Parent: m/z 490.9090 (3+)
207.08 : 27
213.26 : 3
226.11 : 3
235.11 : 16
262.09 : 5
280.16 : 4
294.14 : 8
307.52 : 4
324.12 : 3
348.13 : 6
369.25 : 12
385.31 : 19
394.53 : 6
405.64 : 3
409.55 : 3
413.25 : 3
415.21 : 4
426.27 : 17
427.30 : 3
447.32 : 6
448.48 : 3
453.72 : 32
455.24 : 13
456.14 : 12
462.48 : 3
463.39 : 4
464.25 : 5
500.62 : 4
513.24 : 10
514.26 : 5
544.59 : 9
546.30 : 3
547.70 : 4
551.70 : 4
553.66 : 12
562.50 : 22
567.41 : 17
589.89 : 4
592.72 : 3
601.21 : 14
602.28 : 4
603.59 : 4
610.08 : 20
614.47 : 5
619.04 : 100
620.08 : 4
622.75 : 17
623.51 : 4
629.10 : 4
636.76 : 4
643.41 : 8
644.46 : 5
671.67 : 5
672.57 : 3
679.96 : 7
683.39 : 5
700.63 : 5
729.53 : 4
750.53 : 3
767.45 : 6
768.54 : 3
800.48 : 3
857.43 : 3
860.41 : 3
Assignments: [(207.08, "a2"), (235.11, "b2"), (348.13, "b3"), (369.25, "y3"), (426.27, "y4"), (427.30, "y4 isotope"), (513.24, "y5"), (562.50, "y10²⁺"), (619.04, "y11²⁺"), (643.41, "a5"), (800.48, "y8"), (857.43, "b7")]
Top hit: AYLWHGETSGPPR (0.99)
PTMs: none
Molecular formula: C67H95N19O19
Monoisotopic mass: 1469.7052 Da
Matched intensity: 40%
Backbone bonds with an ion: 7 of 12
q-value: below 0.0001
Taxon: Mus musculus
Measured neutral mass: 1469.705 Da
Order not fixed by the main ion series: A1-Y2, W4-H5, G6-E7, P11-R13

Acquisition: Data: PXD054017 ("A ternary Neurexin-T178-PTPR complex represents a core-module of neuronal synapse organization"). The study covers Mus musculus and Rattus norvegicus. Sample details: material: brain membrane fraction; treatment: affinity purification with anti-NRX1A; method: Orbitrap Elite, CID top10. Enzymatic digestion was performed using trypsin. Fragment masses are of low resolution, good to about 0.5 m/z.